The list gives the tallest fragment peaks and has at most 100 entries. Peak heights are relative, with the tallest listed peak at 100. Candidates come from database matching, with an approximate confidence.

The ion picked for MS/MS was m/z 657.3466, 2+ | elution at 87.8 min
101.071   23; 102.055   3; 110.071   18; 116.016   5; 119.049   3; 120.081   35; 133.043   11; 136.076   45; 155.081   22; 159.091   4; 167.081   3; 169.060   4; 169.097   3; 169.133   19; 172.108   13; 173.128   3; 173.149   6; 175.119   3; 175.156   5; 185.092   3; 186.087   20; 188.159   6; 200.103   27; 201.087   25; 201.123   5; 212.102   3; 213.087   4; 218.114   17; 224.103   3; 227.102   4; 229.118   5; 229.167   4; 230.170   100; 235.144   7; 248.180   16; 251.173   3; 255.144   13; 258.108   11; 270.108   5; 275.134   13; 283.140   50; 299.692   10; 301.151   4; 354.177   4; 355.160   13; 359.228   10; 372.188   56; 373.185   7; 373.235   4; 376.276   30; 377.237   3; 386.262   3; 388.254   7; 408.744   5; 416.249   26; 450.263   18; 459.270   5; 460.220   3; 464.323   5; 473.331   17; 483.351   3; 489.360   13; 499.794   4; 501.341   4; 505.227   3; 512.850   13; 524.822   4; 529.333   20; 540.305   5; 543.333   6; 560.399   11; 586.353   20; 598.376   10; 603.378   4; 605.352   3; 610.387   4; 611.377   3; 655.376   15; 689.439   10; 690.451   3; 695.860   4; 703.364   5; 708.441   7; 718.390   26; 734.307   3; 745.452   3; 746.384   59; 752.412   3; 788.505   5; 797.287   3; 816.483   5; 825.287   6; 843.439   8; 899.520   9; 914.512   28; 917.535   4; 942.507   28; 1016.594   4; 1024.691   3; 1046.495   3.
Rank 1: [TMT6plex]-WLGC[Carbamidomethyl]PVPGQA
Posterior probability: 0.99
Modified residues: a TMT 6/10/11-plex tag on the N-terminus and carbamidomethylation on C4
Theoretical neutral mass: 1312.6801 Da
Precursor error: -1.1 ppm
Share of listed intensity explained: 49%
Bonds covered: 8 of 9
Neutral mass: 1312.679 Da
Order not fixed by the main ion series: Q9-A10
What each peak is: cleaved tag = 230.170; b4 = 746.384; y4 = 372.188; internal PGQ = 283.140; a6 = 914.512; b6 = 942.507; y2-H2O = 200.103; b1 = 416.249; a4 = 718.390; y2-NH3 = 201.087; Q immonium = 101.071; b3 = 586.353; b2 = 529.333; y2 = 218.114; y3 = 275.134; y4-NH3 = 355.160; y3-NH3 = 258.108; C(cam) immonium = 133.043; b5 = 843.439; a1 = 388.254; W immonium = 159.091; a2 = 501.341; y4-H2O = 354.177

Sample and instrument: Sampled organism(s): Bos taurus. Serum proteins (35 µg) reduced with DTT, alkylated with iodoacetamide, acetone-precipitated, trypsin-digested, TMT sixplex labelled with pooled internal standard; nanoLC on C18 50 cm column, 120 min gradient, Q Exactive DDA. The peptides come from proteins digested with trypsin. Measurements were performed with Q Exactive as the instrument.